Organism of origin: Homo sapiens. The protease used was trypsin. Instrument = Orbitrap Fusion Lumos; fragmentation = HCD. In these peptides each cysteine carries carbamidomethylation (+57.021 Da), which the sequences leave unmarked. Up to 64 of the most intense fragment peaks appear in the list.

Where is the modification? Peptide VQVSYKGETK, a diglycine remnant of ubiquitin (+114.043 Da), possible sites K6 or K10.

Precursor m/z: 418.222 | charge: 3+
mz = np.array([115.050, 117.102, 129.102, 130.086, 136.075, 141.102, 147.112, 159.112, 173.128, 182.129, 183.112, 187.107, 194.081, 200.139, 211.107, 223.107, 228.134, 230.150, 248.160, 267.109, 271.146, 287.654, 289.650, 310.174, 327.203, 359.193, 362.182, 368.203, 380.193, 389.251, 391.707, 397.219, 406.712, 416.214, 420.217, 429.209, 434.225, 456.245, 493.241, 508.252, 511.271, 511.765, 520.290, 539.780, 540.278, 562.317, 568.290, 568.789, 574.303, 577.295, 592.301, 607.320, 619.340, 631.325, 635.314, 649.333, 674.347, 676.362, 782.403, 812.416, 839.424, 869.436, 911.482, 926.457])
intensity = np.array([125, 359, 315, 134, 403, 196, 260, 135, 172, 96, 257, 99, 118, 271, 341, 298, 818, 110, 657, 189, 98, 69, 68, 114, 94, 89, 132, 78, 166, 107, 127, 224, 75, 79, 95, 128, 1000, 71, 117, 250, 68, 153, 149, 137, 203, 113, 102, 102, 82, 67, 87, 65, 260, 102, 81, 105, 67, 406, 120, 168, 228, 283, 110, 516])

y1 at 147.112, y2 at 248.160 and y4 at 434.225: consistent with K6, not with K10. So it is K6: VQVSYK[GG]GETK.

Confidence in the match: 0.99
Assigned peaks:
  434.225 y4
  228.134 b2
  248.160 y2
  926.457 y7
  676.362 y5
  136.075 imm(Y)
  211.107 b2-NH3
  129.102 y1-H2O
  200.139 a2
  147.112 y1
  839.424 y6
  159.112 internal-VS-CO
  130.086 y1-NH3
  429.209 internal-K[GG]GE
  493.241 internal-SYK[GG]
  310.174 b3-NH3
  230.150 y2-H2O
  568.789 y9-H2O²⁺ isotope
  568.290 y9-H2O²⁺
  187.107 internal-VS
  420.217 y6²⁺
  327.203 b3
  359.193 y3-H2O
  416.214 y4-H2O
  577.295 b5